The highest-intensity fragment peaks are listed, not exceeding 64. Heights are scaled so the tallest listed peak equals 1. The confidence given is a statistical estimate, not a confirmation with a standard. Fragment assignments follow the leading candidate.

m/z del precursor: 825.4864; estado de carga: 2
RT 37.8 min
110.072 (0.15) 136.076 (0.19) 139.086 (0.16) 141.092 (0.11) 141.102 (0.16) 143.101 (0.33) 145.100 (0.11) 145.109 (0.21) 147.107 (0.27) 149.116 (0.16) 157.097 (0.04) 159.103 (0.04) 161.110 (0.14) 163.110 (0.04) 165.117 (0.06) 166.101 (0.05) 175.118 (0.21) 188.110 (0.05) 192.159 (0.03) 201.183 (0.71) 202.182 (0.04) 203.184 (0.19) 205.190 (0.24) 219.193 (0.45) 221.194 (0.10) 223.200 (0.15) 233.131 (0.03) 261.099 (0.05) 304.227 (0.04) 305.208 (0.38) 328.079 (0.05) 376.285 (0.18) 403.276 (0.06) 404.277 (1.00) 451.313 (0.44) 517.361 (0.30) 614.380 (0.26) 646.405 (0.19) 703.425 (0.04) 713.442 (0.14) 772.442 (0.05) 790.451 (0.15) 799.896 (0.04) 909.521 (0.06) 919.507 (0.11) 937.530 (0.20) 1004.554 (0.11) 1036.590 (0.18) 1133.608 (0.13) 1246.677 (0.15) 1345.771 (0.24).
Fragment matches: -
Interpretation: not identified
Neutral mass: 1648.958 Da

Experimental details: Digestion: trypsin. Note that the instrument was Q Exactive.